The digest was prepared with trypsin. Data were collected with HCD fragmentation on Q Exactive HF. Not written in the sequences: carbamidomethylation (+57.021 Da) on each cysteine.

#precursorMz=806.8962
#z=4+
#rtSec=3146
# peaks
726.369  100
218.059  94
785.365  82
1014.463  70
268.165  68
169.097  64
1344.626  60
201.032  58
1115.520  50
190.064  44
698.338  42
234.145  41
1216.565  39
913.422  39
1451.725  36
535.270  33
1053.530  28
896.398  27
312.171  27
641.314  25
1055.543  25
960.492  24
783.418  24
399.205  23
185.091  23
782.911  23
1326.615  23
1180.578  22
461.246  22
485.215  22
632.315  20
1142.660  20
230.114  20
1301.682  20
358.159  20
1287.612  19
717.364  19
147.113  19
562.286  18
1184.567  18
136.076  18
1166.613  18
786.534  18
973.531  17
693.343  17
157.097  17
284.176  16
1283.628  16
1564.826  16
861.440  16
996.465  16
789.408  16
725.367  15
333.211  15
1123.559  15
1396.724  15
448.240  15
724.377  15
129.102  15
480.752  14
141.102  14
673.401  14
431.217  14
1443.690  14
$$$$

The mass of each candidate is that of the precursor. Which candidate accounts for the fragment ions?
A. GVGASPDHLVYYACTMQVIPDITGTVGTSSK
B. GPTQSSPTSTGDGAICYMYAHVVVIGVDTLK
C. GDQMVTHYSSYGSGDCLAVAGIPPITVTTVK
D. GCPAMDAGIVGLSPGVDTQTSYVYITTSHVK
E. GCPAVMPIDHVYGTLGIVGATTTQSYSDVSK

Choose E, GCPAVMPIDHVYGTLGIVGATTTQSYSDVSK. Ion types: b and y; matched: 3 for A, 1 for B, 1 for C, 3 for D and 16 for E.

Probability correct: 99%
Assigned peaks:
| m/z | ion |
|---|---|
| 147.113 | y1 |
| 234.145 | y2 |
| 333.211 | y3 |
| 448.240 | y4 |
| 535.270 | y5 |
| 698.338 | y6 |
| 785.365 | y7 |
| 913.422 | y8 |
| 1014.463 | y9 |
| 1115.520 | y10 |
| 1216.565 | y11 |
| 1287.612 | y12 |
| 1344.626 | y13 |
| 1443.690 | y14 |
| 218.059 | b2 |
| 485.215 | b5 |
| 129.102 | y1-H2O |
| 431.217 | y4-NH3 |
| 896.398 | y8-NH3 |
| 996.465 | y9-H2O |
| 1326.615 | y13-H2O |
| 190.064 | a2 |
| 141.102 | int PA-CO |
| 157.097 | int VG |
| 169.097 | int PA |
| 230.114 | int TQ |
| 268.165 | int PAV |
| 399.205 | int PAVM |
| 136.076 | imm Y |